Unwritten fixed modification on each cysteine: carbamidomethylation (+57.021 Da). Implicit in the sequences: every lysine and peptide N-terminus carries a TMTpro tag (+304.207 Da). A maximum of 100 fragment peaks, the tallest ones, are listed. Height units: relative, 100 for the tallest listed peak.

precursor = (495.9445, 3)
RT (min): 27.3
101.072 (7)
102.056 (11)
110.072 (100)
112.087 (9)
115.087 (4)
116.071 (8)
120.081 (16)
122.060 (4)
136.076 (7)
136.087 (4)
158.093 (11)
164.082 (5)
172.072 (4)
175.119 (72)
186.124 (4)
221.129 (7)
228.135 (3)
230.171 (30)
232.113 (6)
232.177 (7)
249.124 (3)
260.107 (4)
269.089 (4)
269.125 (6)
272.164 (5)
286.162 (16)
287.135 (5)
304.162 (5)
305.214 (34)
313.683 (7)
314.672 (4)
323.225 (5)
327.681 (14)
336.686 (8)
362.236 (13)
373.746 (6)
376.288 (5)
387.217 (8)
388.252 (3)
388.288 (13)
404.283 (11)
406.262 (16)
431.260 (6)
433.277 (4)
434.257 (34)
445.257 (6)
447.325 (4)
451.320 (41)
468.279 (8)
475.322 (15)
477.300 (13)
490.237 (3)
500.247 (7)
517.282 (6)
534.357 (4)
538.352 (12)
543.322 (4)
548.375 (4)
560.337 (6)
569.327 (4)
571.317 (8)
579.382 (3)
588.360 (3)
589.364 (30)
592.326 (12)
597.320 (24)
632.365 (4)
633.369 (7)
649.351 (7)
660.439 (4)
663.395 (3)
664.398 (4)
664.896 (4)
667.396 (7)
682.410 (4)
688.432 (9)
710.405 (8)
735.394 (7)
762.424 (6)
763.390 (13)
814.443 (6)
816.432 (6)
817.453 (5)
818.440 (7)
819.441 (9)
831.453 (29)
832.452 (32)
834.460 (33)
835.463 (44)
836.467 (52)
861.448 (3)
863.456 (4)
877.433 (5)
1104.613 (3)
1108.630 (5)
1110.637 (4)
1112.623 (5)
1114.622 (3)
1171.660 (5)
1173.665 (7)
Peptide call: EHTFESK
How sure: probable
Calculated mass: 1484.8120 Da
Error: -0.2 ppm
Bond coverage: 6 of 6
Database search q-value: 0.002
Measured neutral mass: 1484.812 Da
Fragment assignments: 102.056 -> immonium E, 110.072 -> immonium H, 120.081 -> immonium F, 286.162 -> b2++, 305.214 -> intact tag, 327.681 -> b3-H2O++, 336.686 -> b3++, 406.262 -> a1, 434.257 -> b1, 451.320 -> y1, 538.352 -> y2, 543.322 -> a2, 571.317 -> b2, 667.396 -> y3

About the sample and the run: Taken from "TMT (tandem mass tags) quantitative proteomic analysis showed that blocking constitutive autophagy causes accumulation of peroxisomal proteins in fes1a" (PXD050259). The sample was obtained from Arabidopsis thaliana. Recorded for this sample: material: seedlings; medium: MS solid medium. The enzyme used for digestion was trypsin. Spectra were recorded on Q Exactive HF using HCD fragmentation.